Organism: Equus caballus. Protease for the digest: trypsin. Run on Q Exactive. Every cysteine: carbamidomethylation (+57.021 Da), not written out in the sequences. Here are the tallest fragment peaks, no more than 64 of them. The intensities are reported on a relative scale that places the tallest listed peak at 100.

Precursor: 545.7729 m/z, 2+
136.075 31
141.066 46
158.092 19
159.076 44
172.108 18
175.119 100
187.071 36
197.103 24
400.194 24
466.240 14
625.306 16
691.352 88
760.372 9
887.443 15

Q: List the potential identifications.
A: GEGRPQYQR (confidence 99%)

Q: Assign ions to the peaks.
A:
* 136.075 = Y immonium
* 158.092 = y1-NH3+
* 159.076 = a2+
* 175.119 = y1+
* 187.071 = b2+
* 400.194 = b4+
* 466.240 = y3+
* 625.306 = b6+
* 691.352 = y5+
* 887.443 = y7-NH3+

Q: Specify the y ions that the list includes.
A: y1, y3 and y5.

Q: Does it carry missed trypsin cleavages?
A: Count: 0.